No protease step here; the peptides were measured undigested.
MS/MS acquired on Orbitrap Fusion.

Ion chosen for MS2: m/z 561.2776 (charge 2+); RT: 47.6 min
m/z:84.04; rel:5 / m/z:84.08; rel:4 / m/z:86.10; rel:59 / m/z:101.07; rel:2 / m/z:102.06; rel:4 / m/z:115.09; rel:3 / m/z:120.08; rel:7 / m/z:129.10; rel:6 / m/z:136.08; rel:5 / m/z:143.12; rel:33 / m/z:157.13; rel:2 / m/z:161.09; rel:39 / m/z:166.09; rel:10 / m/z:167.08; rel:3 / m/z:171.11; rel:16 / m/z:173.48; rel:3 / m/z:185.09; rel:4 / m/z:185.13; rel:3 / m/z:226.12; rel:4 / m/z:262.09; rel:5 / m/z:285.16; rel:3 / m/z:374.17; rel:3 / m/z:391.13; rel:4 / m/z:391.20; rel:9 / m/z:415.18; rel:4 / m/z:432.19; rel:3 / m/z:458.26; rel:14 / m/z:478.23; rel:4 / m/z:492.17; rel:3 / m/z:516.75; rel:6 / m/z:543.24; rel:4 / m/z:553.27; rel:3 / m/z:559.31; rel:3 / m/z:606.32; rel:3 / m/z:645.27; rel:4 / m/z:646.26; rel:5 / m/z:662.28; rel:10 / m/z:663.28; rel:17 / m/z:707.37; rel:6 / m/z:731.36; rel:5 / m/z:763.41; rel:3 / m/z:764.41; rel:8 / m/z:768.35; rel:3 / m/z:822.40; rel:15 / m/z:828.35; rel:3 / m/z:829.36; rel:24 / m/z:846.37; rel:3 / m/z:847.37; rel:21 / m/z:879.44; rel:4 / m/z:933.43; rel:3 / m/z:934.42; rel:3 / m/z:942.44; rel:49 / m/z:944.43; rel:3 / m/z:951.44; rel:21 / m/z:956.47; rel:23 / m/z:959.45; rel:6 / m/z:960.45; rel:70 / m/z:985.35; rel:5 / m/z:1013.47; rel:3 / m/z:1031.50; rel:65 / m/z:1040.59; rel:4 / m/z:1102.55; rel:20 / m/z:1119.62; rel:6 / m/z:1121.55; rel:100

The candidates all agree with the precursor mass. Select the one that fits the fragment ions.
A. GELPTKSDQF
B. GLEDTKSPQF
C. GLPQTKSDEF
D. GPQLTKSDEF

Answer: B

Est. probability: 99%
Peak annotations: 166.09 is y1; 391.20 is y3; 478.23 is y4; 606.32 is y5; 707.37 is y6; 822.40 is y7; 951.44 is y8; 171.11 is b2; 415.18 is b4; 731.36 is b7; 956.47 is b9; 374.17 is y3-NH3; 933.43 is y8-H2O; 934.42 is y8-NH3; 143.12 is a2; 1121.55 is precursor; 84.04 is imm(E-H2O); 84.08 is imm(K-NH3); 86.10 is imm(L/I); 101.07 is imm(Q); 102.06 is imm(E); 120.08 is imm(F)